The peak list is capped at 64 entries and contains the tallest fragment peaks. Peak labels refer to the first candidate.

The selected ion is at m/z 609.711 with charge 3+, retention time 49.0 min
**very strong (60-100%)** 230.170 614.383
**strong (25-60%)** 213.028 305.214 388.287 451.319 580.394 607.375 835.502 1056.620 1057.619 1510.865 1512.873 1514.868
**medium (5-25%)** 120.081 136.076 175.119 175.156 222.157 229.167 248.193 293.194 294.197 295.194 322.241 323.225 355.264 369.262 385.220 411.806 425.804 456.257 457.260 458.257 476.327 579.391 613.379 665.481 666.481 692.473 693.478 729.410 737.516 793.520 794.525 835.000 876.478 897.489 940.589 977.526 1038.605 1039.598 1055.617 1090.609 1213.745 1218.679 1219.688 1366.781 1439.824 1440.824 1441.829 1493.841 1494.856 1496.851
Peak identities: y1+ +K(+304.21) 451.319, y2+ +Y 614.383, y3+ +D 729.410, y4+ +F 876.478, y5+ +T 977.526, y6+ +L 1090.609, b1+ +(+304.21)-K(+304.21) 737.516, b1++ 369.262, b2++ +L 425.804, b3++ +T 476.327, b5+ +FD 1213.745, b5++ 607.375, F immonium 120.081, Y immonium 136.076, tag ion 305.214
Candidates:
#1 (+304.21)-K(+304.21)LTFDYK(+304.21) - 0.99
Formula: C68[13C]21H142N12[15N]6O21
Matched intensity: 30%
Source protein: Serine/threonine-protein phosphatase 2A activator (Ptpa, A0ABK0L0P6)
Position in protein: 63-69
Order taken from the database: none

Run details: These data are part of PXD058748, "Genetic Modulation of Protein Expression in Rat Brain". Organism of origin: Rattus norvegicus. Recorded for this sample: material: whole brain. The protease used was trypsin. Acquisition: HCD on Orbitrap Fusion.